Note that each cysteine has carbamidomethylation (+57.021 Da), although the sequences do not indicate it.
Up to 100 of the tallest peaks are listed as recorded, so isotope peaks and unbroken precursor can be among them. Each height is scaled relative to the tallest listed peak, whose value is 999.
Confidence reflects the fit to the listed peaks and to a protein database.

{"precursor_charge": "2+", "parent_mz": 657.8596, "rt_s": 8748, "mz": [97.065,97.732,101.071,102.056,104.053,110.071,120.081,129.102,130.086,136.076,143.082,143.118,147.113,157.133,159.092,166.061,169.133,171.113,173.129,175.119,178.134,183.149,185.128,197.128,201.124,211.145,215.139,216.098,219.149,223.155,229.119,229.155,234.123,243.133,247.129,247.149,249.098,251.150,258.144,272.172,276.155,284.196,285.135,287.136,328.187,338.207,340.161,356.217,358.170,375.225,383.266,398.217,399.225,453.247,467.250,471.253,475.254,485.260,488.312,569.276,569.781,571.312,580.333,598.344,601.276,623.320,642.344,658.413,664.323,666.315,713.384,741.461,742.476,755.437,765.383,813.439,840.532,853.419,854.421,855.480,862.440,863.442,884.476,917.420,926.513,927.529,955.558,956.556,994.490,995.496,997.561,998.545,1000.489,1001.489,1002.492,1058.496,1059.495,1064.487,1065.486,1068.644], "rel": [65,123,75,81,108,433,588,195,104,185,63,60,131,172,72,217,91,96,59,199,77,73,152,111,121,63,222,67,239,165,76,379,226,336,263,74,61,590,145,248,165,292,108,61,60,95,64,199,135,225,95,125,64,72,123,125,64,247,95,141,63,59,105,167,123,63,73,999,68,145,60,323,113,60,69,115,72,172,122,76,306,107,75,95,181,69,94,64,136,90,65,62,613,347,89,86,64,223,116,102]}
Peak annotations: [(243.133, "b2"), (247.129, "y2"), (485.260, "b4"), (215.139, "a2"), (356.217, "b3"), (926.513, "b9"), (598.344, "b5"), (467.250, "b4-H2O"), (580.333, "b5-H2O"), (338.207, "b3-H2O"), (102.056, "a1"), (229.119, "y2-H2O"), (855.480, "b8"), (997.561, "b10")]
Peptide call: ELIEIISGAAALD (99%)
Modifications: none
Calculated monoisotopic mass: 1313.7078 Da
Precursor mass error: -2.4 ppm
Share of listed intensity explained: 15%
Bond coverage: 8 of 12
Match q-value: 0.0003
Precursor neutral mass: 1313.705 Da

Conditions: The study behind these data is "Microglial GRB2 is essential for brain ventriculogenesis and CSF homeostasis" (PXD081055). The biological source of the sample is Mus musculus. Experimental condition: material: whole brain; genotype: wild type (Grb2 fl/fl control). The proteins had been digested by trypsin. The measurements used Q Exactive Plus as the mass spectrometer and HCD for fragmentation.